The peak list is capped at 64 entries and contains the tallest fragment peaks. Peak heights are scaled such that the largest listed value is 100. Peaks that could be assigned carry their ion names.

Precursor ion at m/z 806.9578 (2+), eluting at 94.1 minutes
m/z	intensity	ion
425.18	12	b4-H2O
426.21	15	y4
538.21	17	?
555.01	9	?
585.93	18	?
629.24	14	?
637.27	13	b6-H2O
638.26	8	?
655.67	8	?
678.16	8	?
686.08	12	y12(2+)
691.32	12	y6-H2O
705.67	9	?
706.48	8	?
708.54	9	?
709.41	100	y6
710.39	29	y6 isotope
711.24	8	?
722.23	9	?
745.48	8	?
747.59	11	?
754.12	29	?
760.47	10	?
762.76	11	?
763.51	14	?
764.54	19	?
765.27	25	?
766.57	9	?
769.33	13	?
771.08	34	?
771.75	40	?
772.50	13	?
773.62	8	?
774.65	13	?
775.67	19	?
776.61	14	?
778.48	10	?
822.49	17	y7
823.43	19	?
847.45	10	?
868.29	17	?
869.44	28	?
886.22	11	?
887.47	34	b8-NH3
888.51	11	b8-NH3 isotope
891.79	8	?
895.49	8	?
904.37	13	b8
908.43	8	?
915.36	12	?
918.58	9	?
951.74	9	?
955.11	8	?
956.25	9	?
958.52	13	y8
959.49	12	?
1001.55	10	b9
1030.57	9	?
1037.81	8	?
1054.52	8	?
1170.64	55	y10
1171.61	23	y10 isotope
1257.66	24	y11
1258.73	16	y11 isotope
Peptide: QNISPDK[Label:13C(6)15N(2)]IPWSALK[Label:13C(6)15N(2)] (99%)
Modifications: a heavy SILAC label on K7 and a heavy SILAC label on K14 | Calculated monoisotopic mass: 1611.8955 Da | Precursor mass error: +3.4 ppm | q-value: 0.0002 | Taxon: Homo sapiens | Neutral mass: 1611.901 Da | Residues whose order the peaks leave open: Q1-N2, P5-D6, S11-K14

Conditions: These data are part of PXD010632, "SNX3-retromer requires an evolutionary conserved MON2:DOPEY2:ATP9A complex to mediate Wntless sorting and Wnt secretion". The sample is from Homo sapiens. The enzyme used for digestion was trypsin. Setup: LTQ Orbitrap Velos, CID. Low-resolution MS/MS; allow 0.5 m/z on fragment masses.